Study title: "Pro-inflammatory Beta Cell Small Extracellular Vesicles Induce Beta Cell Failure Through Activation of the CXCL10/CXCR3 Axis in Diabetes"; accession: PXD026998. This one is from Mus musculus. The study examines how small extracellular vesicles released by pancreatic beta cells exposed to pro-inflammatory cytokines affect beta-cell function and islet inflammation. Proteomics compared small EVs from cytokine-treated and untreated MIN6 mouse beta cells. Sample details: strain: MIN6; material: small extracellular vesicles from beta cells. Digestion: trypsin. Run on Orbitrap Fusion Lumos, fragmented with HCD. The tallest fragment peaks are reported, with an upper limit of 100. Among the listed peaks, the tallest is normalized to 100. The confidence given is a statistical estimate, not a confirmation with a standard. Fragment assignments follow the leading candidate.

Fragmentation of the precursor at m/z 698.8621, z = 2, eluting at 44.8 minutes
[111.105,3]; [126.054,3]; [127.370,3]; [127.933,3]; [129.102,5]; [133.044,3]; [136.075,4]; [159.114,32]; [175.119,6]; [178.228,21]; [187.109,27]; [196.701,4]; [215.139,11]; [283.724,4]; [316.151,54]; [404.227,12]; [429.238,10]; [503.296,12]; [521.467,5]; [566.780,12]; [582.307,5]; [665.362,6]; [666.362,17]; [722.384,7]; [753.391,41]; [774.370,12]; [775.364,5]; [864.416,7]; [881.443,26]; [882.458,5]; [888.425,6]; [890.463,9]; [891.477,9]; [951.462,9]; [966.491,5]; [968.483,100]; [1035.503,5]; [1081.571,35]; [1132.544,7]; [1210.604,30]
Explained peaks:
968.483: y8
316.151: b3
753.391: y6
1081.571: y9
159.114: a2
1210.604: y10
187.109: b2
881.443: y7
666.362: y5
404.227: y3
503.296: y4
429.238: b4
951.462: y8-NH3
864.416: y7-NH3
175.119: y1
136.075: imm. Y
Peptide: SVEISQSYVTQR (near certain, 99%)
Mods: none | Calculated monoisotopic mass: 1395.6994 Da | Cleavages seen: 9 of 11 | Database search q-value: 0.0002 | From protein: Serine-protein kinase ATM (Atm, Q62388) | Residues: 363-374 | Protein's organism: Mus musculus | Order not shown by the fragments: S1-V2, T10-Q11